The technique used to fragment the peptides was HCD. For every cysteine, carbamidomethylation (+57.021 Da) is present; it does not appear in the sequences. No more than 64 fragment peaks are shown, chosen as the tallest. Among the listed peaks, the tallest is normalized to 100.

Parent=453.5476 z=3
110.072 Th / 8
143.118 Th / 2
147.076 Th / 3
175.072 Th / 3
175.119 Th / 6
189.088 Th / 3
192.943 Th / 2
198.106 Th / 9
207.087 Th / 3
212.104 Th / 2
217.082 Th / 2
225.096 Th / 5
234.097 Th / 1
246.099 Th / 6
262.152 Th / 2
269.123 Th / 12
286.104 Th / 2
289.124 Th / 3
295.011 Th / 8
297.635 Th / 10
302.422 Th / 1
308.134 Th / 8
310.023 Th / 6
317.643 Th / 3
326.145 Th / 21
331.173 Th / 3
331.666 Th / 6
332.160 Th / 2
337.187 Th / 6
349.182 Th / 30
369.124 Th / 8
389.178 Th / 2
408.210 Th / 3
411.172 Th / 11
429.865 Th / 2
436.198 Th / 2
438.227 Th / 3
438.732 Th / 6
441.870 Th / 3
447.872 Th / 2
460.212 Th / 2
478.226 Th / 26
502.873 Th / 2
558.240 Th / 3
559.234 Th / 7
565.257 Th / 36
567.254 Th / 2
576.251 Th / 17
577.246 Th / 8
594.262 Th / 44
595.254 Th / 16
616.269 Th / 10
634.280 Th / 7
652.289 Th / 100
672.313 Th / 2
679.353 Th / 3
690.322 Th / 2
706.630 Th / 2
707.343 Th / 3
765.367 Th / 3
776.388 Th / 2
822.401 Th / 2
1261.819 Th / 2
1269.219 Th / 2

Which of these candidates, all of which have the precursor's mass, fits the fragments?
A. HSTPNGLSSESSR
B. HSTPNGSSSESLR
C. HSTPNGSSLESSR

A. Series b and y, matched ions: 15 for A, 9 for B and 12 for C.

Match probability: 99%
Interpreted peaks: imm. H 110.072, internal SS-CO 147.076, internal SS 175.072, y1 175.119, internal ST 189.088, b2-H2O 207.087, b4^2 212.104, internal SE 217.082, b2 225.096, y2 262.152, b5^2 269.123, b6-NH3^2 289.124, b6^2 297.635, b3-H2O 308.134, y6-H2O^2 317.643, b3 326.145, y3-H2O 331.173, y3-NH3 332.160, y3 349.182, b8-NH3^2 389.178, parent-NH3^3 447.872, y4-H2O 460.212, y4 478.226, y5 565.257, b6-H2O 576.251, b6 594.262, y6-H2O 634.280, y6 652.289, a7 679.353, b7-NH3 690.322, b7 707.343, y7 765.367, y8 822.401